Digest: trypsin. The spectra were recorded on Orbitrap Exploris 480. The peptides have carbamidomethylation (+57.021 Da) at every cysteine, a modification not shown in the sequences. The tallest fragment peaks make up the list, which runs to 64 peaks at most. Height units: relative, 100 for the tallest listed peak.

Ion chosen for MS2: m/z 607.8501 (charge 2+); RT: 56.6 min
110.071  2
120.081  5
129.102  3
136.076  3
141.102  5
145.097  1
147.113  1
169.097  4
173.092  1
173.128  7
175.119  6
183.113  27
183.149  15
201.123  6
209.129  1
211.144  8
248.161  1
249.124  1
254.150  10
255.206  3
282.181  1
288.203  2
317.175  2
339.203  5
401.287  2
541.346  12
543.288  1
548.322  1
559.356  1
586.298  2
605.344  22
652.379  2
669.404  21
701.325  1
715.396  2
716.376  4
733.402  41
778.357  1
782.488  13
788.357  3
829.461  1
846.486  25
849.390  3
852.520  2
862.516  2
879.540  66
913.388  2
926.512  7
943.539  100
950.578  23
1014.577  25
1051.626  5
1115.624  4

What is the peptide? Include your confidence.
VTAPLQGM(+15.99)ILR - very strong

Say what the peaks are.
y8 at 943.539 | y8-CH4SO at 879.540 | y6 at 733.402 | b2-H2O at 183.113 | y7 at 846.486 | y9 at 1014.577 | y9-CH4SO at 950.578 | y5 at 605.344 | y6-CH4SO at 669.404 | internal PL-CO at 183.149 | y7-CH4SO at 782.488 | y5-CH4SO at 541.346 | b3-H2O at 254.150 | internal PL at 211.144 | a2 at 173.128 | y8-NH3 at 926.512 | b2 at 201.123 | y1 at 175.119 | internal PLQ at 339.203 | y10-CH4SO at 1051.626 | internal AP-CO at 141.102 | y6-NH3 at 716.376 | y10 at 1115.624 | internal AP at 169.097 | y2 at 288.203 | y3 at 401.287 | internal TA-CO at 145.097 | y4 at 548.322 | internal APL at 282.181 | internal TA at 173.092 | y7-NH3 at 829.461

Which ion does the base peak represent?
Assignment for m/z 943.539: y8, i.e. the last 8 residues (PLQGMILR), charge 1+.

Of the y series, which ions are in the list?
y1, y2, y3, y4, y5, y6, y7, y8, y9 and y10.